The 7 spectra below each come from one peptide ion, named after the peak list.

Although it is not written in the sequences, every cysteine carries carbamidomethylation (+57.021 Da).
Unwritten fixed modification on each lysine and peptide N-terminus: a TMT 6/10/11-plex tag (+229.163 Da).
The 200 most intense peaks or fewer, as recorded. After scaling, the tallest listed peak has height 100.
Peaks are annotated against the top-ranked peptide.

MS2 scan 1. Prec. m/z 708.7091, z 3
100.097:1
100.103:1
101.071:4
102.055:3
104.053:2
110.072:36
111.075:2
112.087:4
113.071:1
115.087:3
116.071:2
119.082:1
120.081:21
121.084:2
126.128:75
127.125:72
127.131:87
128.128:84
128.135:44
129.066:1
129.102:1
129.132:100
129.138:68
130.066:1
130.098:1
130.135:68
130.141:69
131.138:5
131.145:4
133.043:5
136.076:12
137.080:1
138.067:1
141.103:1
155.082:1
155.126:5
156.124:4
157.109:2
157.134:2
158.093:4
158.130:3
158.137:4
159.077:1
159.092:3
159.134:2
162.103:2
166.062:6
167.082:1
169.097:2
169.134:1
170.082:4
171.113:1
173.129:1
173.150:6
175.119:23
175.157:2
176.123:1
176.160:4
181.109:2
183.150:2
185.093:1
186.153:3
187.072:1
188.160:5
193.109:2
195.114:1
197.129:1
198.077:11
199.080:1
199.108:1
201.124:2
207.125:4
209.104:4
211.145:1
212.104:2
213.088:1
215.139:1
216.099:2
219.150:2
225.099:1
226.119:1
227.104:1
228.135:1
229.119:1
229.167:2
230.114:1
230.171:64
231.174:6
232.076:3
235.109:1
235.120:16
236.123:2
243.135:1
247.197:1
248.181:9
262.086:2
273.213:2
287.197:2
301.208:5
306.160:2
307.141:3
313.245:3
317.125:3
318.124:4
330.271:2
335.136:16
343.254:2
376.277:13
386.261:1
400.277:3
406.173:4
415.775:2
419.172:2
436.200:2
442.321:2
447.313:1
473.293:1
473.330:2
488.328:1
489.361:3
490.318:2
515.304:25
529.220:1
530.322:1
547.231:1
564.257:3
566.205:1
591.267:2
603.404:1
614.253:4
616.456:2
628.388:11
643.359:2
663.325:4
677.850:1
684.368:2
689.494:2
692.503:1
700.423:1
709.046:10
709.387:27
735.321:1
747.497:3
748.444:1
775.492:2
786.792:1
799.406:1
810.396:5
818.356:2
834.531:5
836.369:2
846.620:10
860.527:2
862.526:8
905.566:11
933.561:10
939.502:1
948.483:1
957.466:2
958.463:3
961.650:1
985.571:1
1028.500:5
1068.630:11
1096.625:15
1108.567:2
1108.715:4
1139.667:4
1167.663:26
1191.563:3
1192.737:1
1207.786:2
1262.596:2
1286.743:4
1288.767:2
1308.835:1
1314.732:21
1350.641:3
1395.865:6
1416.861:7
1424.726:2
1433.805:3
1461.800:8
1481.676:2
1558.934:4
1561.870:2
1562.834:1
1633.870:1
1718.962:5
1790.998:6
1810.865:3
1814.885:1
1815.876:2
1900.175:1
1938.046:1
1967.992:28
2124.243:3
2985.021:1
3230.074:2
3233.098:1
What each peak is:
175.119	y1
436.200	y3
564.257	y4
663.325	y5
810.396	y6
957.466	y7
1028.500	y8
1191.563	y9
1262.596	y10
775.492	b3
862.526	b4
933.561	b5
1096.625	b6
1167.663	b7
1314.732	b8
1461.800	b9
157.109	y1-H2O
158.093	y1-NH3
318.124	y2-NH3
419.172	y3-NH3
547.231	y4-NH3
616.456	a2
747.497	a3
834.531	a4
905.566	a5
1068.630	a6
1139.667	a7
1286.743	a8
1433.805	a9
101.071	Imm-Q
104.053	Imm-M
112.087	Imm-R-NH3
120.081	Imm-F
133.043	Imm-C(cam)
136.076	Imm-Y
230.171	intact tag
126.128	tag reporter
127.125	tag reporter
127.131	tag reporter
128.128	tag reporter
128.135	tag reporter
129.132	tag reporter
129.138	tag reporter
130.135	tag reporter
130.141	tag reporter
131.138	tag reporter
131.145	tag reporter
121.084	Imm-F 13C
137.080	Imm-Y 13C
176.123	y1 13C
231.174	intact tag 13C
Peptide: GKMSAYAFFVQTCR
Confidence in the match: firm, 99%

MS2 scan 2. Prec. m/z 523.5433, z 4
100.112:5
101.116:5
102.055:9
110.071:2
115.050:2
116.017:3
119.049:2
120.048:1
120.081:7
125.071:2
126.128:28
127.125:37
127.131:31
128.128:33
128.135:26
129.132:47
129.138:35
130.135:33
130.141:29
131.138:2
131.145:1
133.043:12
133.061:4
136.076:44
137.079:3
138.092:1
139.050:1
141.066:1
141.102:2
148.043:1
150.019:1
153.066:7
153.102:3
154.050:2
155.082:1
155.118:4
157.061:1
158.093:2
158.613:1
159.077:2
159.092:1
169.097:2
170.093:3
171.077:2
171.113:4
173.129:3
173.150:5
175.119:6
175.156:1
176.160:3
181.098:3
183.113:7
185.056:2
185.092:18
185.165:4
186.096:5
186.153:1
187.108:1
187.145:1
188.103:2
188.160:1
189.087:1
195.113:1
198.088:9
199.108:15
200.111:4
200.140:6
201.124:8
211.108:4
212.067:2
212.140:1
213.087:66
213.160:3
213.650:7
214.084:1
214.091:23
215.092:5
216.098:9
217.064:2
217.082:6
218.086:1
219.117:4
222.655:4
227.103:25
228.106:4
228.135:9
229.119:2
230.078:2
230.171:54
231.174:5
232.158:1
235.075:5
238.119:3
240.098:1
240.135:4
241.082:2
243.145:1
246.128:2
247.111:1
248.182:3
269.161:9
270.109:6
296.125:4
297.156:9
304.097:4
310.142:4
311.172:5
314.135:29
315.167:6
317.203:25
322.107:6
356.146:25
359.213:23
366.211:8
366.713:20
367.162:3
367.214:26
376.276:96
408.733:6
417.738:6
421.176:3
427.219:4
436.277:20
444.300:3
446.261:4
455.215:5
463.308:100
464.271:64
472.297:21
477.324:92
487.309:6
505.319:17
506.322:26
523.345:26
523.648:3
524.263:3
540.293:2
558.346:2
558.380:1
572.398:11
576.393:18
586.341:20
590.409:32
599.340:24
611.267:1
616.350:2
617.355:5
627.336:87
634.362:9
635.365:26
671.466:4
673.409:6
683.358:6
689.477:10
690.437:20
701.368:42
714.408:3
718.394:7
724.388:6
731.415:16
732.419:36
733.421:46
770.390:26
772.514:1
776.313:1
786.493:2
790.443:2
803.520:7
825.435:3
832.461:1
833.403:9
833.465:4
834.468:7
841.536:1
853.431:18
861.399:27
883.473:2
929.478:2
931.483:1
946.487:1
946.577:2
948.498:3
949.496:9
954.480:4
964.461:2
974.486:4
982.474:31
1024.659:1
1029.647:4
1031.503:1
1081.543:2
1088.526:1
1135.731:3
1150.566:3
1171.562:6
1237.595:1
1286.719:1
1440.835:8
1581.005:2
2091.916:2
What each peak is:
376.276	y1
463.308	y2
232.158	y2^2
576.393	y3
690.437	y4
803.520	y5
359.213	b1
472.297	b2
586.341	b3
701.368	b4
861.399	b5
974.486	b6
1031.503	b7
1088.526	b8
558.380	y3-H2O
673.409	y4-NH3
786.493	y5-NH3
683.358	b4-H2O
1171.562	b9-H2O
444.300	a2
558.346	a3
833.403	a5
946.487	a6
198.088	int GGT-H2O
216.098	int GGT
228.135	int IGG
297.156	int NIS-H2O
315.167	int NIS
102.055	Imm-E
133.043	Imm-C(cam)
230.171	intact tag
126.128	tag reporter
127.125	tag reporter
127.131	tag reporter
128.128	tag reporter
128.135	tag reporter
129.132	tag reporter
129.138	tag reporter
130.135	tag reporter
130.141	tag reporter
131.138	tag reporter
131.145	tag reporter
231.174	intact tag 13C
Peptide: EINDCIGGTVLNISK
Confidence in the match: firm, 99%

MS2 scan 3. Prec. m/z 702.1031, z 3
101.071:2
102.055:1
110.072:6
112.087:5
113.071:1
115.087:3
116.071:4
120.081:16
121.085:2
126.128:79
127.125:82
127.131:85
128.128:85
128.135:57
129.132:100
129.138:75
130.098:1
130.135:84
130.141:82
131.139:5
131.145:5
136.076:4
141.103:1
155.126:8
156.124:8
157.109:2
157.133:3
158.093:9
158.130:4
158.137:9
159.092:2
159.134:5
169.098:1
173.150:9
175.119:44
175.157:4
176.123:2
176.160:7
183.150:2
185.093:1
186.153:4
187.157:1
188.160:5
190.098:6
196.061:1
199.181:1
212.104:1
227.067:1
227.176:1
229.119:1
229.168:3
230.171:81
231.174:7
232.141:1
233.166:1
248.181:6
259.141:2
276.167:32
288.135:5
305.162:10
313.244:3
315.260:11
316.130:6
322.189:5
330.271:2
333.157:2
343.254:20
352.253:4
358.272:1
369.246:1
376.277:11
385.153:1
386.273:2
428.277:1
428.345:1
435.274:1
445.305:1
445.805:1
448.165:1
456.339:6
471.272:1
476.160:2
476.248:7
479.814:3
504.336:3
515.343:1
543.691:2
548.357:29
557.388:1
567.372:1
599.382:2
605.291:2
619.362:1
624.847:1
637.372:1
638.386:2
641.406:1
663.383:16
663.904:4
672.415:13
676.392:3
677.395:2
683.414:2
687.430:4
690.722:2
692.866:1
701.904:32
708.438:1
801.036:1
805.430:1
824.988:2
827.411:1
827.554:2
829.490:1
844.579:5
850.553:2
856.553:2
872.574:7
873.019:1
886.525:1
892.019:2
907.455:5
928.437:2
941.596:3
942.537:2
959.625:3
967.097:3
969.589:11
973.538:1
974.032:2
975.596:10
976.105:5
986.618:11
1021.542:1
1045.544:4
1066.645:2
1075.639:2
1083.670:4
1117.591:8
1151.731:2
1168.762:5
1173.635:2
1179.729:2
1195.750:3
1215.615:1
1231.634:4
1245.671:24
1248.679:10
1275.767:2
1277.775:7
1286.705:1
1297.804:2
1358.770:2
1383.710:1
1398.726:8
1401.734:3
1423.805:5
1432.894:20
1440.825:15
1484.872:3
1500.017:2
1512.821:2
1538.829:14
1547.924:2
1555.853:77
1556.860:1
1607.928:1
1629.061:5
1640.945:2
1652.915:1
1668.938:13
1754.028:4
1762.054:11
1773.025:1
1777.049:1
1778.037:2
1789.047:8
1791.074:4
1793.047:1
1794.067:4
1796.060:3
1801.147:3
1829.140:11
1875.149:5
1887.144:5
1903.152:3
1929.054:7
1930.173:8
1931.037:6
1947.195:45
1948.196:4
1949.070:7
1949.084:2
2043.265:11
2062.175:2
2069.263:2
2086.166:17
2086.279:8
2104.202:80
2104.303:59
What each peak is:
175.119	y1
276.167	y2
476.248	y4
605.291	y5
1075.639	y7
1432.894	y8
1547.924	y9
824.988	y10^2
1762.054	y11
343.254	b1
456.339	b2
557.388	b3
672.415	b4
515.343	b5^2
1500.017	b7
1629.061	b8
850.553	b9^2
1829.140	b10
1930.173	b11
157.109	y1-H2O
158.093	y1-NH3
259.141	y2-NH3
708.438	y8-NH3^2
873.019	y11-NH3^2
315.260	a1
428.345	a2
1801.147	a10
2104.303	parent
102.055	Imm-E
112.087	Imm-R-NH3
230.171	intact tag
126.128	tag reporter
127.125	tag reporter
127.131	tag reporter
128.128	tag reporter
128.135	tag reporter
129.132	tag reporter
129.138	tag reporter
130.135	tag reporter
130.141	tag reporter
131.139	tag reporter
131.145	tag reporter
176.123	y1 13C
231.174	intact tag 13C
Peptide: ILTDKLKEAETR
Confidence in the match: firm, 99%

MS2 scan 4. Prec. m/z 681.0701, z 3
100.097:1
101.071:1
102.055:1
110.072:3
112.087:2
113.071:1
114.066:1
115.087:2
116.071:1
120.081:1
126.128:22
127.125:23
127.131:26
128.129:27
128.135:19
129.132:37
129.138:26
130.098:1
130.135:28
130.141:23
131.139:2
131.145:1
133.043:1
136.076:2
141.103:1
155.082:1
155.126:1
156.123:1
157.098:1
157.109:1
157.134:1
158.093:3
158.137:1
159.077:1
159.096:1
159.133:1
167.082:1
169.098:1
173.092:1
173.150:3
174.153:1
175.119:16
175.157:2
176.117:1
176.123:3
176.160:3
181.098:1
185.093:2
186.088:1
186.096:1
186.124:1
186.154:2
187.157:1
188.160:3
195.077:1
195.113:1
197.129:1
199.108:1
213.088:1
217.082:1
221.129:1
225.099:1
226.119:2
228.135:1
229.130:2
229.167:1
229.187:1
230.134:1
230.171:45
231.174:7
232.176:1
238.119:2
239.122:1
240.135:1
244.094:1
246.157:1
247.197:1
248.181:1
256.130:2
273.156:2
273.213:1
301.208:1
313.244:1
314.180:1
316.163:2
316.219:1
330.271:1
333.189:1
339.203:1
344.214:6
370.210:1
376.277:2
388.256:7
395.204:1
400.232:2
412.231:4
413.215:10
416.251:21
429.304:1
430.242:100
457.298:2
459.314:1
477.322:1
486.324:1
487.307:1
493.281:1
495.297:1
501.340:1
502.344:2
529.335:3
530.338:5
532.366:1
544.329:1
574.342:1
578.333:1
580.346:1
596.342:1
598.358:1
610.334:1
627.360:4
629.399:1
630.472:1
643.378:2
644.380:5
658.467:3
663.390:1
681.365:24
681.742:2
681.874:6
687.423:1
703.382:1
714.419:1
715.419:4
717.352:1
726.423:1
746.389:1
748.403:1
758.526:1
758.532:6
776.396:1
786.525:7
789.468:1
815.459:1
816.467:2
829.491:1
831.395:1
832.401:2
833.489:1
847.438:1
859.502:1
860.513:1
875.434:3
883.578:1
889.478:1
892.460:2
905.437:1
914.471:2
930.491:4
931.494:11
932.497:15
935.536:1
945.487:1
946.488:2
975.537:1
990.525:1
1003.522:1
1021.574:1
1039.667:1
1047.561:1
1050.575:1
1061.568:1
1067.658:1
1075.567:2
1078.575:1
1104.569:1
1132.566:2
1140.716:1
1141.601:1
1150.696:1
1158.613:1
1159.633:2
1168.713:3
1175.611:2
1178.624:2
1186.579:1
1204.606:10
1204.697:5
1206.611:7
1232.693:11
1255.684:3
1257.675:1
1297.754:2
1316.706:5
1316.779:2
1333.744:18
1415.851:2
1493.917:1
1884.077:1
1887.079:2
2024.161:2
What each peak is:
175.119	y1
627.360	y5
314.180	y5^2
726.423	y6
1061.568	y9
1255.684	y11
301.208	b1
658.467	b2
786.525	b3
883.578	b4
1067.658	b6
1168.713	b7
157.109	y1-H2O
158.093	y1-NH3
610.334	y5-NH3
1141.601	y10-NH3
1150.696	b7-H2O
273.213	a1
630.472	a2
758.532	a3
1039.667	a6
1140.716	a7
101.071	Imm-Q
112.087	Imm-R-NH3
120.081	Imm-F
230.171	intact tag
126.128	tag reporter
127.125	tag reporter
127.131	tag reporter
128.129	tag reporter
128.135	tag reporter
129.132	tag reporter
129.138	tag reporter
130.135	tag reporter
130.141	tag reporter
131.139	tag reporter
131.145	tag reporter
159.096	y1-NH3 13C
176.123	y1 13C
231.174	intact tag 13C
232.176	intact tag 13C2
Peptide: AKQPPSTFVPQINR
Confidence in the match: good, 90%

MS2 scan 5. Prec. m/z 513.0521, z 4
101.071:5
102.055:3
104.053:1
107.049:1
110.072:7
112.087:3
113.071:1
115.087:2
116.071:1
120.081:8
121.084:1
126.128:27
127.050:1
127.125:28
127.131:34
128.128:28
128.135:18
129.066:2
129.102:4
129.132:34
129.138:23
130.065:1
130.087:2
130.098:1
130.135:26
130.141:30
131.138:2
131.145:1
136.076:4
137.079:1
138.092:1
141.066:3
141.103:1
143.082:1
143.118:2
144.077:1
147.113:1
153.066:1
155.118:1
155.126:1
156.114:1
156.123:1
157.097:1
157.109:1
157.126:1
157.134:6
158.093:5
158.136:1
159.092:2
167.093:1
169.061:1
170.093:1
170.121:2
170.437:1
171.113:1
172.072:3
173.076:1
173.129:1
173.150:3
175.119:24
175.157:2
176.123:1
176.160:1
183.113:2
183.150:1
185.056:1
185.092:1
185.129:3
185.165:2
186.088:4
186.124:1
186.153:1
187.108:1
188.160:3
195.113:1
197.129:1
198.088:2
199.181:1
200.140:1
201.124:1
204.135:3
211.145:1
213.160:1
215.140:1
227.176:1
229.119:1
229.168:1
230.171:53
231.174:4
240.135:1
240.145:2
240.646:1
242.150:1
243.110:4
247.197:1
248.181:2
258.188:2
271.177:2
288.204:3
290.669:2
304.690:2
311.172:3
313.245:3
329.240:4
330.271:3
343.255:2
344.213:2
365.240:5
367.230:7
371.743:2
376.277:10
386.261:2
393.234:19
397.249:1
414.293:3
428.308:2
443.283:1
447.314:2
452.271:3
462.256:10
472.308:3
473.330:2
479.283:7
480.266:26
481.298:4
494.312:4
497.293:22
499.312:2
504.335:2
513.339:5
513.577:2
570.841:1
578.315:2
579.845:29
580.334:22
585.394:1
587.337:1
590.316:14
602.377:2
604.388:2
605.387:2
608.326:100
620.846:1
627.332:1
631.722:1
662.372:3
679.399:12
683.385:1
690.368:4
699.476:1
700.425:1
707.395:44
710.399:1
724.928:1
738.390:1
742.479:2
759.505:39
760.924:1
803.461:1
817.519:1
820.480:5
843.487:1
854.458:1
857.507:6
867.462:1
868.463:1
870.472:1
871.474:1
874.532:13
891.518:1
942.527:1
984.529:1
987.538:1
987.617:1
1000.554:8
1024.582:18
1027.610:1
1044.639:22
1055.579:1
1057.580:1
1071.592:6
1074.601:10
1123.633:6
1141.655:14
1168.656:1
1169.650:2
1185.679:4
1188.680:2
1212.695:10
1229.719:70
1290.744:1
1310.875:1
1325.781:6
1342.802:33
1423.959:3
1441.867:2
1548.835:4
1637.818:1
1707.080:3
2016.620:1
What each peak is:
175.119	y1
288.204	y2
759.505	y4
874.532	y5
987.617	y6
494.312	y6^2
1044.639	y7
579.845	y8^2
1229.719	y9
1342.802	y10
1441.867	y11
481.298	y11^3
393.234	b1
480.266	b2
608.326	b3
707.395	b4
820.480	b5
891.518	b6
157.109	y1-H2O
158.093	y1-NH3
271.177	y2-NH3
742.479	y4-NH3
371.743	y4-NH3^2
857.507	y5-NH3
1027.610	y7-NH3
1141.655	y8-NH3
570.841	y8-H2O^2
1212.695	y9-NH3
1325.781	y10-NH3
462.256	b2-H2O
590.316	b3-H2O
690.368	b4-NH3
365.240	a1
452.271	a2
580.334	a3
679.399	a4
143.118	int GL-CO
144.077	int NG-CO
157.134	int LA-CO
171.113	int GL
172.072	int NG
185.129	int LA
185.165	int VL-CO
186.088	int AN
201.124	int LD-CO
213.160	int VL
229.119	int LD
243.110	int ANG
472.308	int NK
585.394	int NKL
587.337	int DNK
700.425	int LDNK
101.071	Imm-Q
112.087	Imm-R-NH3
136.076	Imm-Y
230.171	intact tag
126.128	tag reporter
127.125	tag reporter
127.131	tag reporter
128.128	tag reporter
128.135	tag reporter
129.132	tag reporter
129.138	tag reporter
130.135	tag reporter
130.141	tag reporter
131.138	tag reporter
131.145	tag reporter
137.079	Imm-Y 13C
158.136	int LA-CO 13C
173.076	int NG 13C
176.123	y1 13C
231.174	intact tag 13C
Peptide: YSQVLANGLDNKLR
Confidence in the match: firm, 99%

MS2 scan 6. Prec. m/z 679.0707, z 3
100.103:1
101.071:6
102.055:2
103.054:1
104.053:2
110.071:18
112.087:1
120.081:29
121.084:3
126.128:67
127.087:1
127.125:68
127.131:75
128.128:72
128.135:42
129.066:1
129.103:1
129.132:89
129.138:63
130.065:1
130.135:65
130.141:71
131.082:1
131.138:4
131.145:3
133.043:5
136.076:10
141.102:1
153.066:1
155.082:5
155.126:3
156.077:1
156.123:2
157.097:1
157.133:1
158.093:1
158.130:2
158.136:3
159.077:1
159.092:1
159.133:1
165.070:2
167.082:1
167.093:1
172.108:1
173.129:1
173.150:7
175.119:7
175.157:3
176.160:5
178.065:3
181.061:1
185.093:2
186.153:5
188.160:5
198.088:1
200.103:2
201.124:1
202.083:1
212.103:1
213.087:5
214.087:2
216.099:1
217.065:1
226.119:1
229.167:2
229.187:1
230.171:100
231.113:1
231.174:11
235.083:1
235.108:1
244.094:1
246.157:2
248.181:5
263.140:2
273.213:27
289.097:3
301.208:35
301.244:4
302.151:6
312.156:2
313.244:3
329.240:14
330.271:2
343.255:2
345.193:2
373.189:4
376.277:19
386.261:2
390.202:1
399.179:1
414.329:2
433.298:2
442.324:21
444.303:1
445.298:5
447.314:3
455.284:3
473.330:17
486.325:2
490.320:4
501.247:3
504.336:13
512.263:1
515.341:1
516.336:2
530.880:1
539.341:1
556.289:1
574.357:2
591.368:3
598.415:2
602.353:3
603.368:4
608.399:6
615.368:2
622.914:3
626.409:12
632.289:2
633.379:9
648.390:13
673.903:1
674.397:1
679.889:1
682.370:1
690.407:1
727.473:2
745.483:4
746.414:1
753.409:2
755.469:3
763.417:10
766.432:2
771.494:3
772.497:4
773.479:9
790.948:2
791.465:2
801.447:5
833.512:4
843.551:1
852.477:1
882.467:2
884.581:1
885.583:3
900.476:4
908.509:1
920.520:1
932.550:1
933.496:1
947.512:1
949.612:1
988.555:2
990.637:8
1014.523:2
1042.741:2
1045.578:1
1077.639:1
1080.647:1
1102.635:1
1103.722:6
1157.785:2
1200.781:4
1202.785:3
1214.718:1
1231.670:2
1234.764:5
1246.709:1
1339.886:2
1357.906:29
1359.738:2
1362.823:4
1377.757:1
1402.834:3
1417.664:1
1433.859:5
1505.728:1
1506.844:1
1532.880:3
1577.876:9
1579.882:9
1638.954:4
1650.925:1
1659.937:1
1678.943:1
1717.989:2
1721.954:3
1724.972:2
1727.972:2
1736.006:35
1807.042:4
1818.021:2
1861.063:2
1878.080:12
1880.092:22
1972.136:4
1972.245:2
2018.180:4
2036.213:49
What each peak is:
376.277	y1
447.314	y2
504.336	y3
633.379	y4
990.637	y5
1103.722	y6
1234.764	y7
1362.823	y8
1433.859	y9
301.208	b1
455.284	b3
602.353	b4
801.447	b6
1045.578	b8
1402.834	b9
1659.937	b12
486.325	y3-H2O
615.368	y4-H2O
1717.989	y12-NH3
273.213	a1
574.357	a4
302.151	int PGF
373.189	int QML
501.247	int PGFAQ
632.289	int PGFAQM
101.071	Imm-Q
102.055	Imm-E
104.053	Imm-M
120.081	Imm-F
230.171	intact tag
126.128	tag reporter
127.125	tag reporter
127.131	tag reporter
128.128	tag reporter
128.135	tag reporter
129.132	tag reporter
129.138	tag reporter
130.135	tag reporter
130.141	tag reporter
131.138	tag reporter
131.145	tag reporter
121.084	Imm-F 13C
231.174	intact tag 13C
Peptide: APGFAQMLKEGAK
Confidence in the match: firm, 99%

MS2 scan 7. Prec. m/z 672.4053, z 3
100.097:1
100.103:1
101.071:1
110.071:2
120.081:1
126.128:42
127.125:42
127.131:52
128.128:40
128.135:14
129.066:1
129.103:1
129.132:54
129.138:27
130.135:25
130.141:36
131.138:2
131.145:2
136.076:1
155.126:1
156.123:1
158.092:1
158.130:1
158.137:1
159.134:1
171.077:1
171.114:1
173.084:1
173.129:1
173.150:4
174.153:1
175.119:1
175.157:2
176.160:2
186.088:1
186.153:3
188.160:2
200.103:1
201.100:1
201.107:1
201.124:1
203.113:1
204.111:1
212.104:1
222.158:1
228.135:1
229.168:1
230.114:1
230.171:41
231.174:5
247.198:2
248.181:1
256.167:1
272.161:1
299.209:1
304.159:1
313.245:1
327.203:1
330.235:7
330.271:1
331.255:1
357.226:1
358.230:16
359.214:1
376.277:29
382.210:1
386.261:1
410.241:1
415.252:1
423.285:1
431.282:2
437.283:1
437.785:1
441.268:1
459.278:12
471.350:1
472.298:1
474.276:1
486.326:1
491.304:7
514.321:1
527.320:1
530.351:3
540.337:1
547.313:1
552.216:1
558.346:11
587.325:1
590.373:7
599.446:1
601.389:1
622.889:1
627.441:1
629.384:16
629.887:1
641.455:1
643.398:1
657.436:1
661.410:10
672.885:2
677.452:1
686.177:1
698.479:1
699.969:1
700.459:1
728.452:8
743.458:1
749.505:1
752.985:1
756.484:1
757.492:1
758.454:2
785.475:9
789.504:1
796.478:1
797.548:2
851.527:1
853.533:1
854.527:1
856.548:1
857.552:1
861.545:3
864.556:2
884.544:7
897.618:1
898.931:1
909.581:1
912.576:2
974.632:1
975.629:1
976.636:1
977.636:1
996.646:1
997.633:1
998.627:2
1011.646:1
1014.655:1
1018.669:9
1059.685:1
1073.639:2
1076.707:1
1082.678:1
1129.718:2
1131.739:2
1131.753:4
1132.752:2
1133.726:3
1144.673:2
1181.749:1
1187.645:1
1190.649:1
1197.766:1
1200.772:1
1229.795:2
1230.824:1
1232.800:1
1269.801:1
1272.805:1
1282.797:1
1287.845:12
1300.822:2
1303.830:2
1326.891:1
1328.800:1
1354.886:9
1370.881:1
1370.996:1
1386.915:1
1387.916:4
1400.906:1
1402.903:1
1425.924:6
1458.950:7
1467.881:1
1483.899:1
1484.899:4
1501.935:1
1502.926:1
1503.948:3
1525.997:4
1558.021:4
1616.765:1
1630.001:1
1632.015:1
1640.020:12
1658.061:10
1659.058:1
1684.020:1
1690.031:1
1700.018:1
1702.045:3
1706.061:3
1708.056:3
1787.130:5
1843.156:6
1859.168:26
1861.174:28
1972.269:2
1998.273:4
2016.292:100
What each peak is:
175.119	y1
758.454	y7
437.283	b4^2
1073.639	b6
1144.673	b7
629.384	b8^2
1328.800	b9
785.475	b11^2
158.092	y1-NH3
357.226	y3-H2O
853.533	y8-H2O
657.436	b2-NH3
101.071	Imm-Q
230.171	intact tag
126.128	tag reporter
127.125	tag reporter
127.131	tag reporter
128.128	tag reporter
128.135	tag reporter
129.132	tag reporter
129.138	tag reporter
130.135	tag reporter
130.141	tag reporter
131.138	tag reporter
131.145	tag reporter
231.174	intact tag 13C
629.887	b8^2 13C
Peptide: SKAQAEALALQASLR
Confidence in the match: good, 90%

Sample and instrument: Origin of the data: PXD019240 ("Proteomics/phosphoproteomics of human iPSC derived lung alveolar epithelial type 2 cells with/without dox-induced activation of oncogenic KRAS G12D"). The analysed material came from Homo sapiens. Enzyme: trypsin. Instrument of acquisition: Q Exactive HF-X. The peak lists were processed by MaxQuant, which moves fragments of known charge to their 1+ m/z.